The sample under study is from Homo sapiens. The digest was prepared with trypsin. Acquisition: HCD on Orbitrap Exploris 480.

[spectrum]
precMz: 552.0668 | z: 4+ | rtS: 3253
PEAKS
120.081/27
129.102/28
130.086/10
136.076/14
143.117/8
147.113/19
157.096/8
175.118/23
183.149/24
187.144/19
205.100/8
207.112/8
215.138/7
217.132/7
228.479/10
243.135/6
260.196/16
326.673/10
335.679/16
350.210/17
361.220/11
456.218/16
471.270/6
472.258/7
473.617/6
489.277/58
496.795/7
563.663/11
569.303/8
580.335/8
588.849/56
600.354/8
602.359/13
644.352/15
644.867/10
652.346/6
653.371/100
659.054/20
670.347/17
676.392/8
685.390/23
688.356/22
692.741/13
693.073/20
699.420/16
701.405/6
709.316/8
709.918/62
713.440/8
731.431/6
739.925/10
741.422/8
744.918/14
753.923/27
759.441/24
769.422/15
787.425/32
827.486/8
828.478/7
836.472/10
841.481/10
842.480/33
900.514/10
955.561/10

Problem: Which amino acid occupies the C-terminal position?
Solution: Arginine [R].

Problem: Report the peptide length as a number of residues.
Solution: Number of residues: 19.

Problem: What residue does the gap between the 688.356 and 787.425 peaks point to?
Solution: The match is valine (V): gap 99.069, residue mass 99.068.

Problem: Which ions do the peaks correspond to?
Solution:
y1: 175.118
y3: 361.220
y4: 489.277
y5: 602.359
y6: 699.420
y6(2+): 350.210
y7: 836.472
y8(2+): 496.795
y10(2+): 588.849
y11(2+): 653.371
y12(2+): 709.918
y12(3+): 473.617
y13(2+): 759.441
y17(3+): 659.054
y18(3+): 692.741
b6: 688.356
b7: 787.425
b8: 900.514
b12(2+): 685.390
b13(2+): 753.923
y4-H2O: 471.270
y4-NH3: 472.258
y10-NH3(2+): 580.335
y11-NH3(2+): 644.867
y12-NH3(2+): 701.405
b4-H2O: 456.218
b5-H2O: 569.303
b6-H2O: 670.347
b6-H2O(2+): 335.679
b7-H2O: 769.422
b12-H2O(2+): 676.392
b13-H2O(2+): 744.918
internal IT-CO: 187.144
internal IT: 215.138
internal LE: 243.135
y18(3+) isotope: 693.073

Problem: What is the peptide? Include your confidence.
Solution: ETSRITVLEALRHPIQVSR (0.99)

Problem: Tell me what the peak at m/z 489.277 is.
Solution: The ion y4 gives the peak at m/z 489.277; it corresponds to the last 4 residues (QVSR), charge 1+.

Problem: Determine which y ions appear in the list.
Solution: y1, y3, y4, y5, y6, y7, y8, y10, y11, y12, y13, y17 and y18.

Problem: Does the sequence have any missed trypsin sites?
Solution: The number of missed sites is 2: after R4 and R12.

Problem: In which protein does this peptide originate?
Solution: ATPase family AAA domain-containing protein 3A (ATAD3A, Q9NVI7), residues 287 to 305; number of other genes with the same peptide: 1.